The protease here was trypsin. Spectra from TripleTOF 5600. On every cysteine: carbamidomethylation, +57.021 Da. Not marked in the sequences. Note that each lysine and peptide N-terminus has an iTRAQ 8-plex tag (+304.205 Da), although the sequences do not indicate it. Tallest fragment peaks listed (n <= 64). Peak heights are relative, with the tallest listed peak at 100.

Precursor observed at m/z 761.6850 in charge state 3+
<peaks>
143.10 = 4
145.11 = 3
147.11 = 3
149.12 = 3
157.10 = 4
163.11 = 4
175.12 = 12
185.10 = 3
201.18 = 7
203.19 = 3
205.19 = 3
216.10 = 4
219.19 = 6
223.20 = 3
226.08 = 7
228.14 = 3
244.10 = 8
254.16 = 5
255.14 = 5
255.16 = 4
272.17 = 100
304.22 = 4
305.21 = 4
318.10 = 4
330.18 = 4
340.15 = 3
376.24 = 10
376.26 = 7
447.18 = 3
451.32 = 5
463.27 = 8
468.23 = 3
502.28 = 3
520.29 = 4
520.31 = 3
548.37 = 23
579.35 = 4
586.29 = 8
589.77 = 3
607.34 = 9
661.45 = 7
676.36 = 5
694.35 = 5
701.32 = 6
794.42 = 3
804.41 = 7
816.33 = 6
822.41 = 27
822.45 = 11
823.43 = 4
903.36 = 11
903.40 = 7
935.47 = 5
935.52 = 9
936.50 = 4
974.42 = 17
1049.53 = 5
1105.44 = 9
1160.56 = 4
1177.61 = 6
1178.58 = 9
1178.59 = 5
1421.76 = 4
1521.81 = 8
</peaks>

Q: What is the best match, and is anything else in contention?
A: ASGSSQLNEMASDDAQDPR
How sure: confident, 99%
Could also be: none

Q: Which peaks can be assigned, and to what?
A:
m/z 272.17: y2
m/z 974.42: y9
m/z 175.12: y1
m/z 376.24: b1
m/z 935.52: b7
m/z 1105.44: y10
m/z 607.34: b4
m/z 586.29: y5
m/z 804.41: b6-H2O
m/z 903.40: y8
m/z 701.32: y6
m/z 694.35: b5
m/z 1178.59: b9
m/z 676.36: b5-H2O
m/z 255.14: y2-NH3
m/z 1160.56: b9-H2O
m/z 216.10: int SQ
m/z 185.10: y3-H2O 2+
m/z 228.14: int LN
m/z 502.28: b3-H2O
m/z 520.31: b3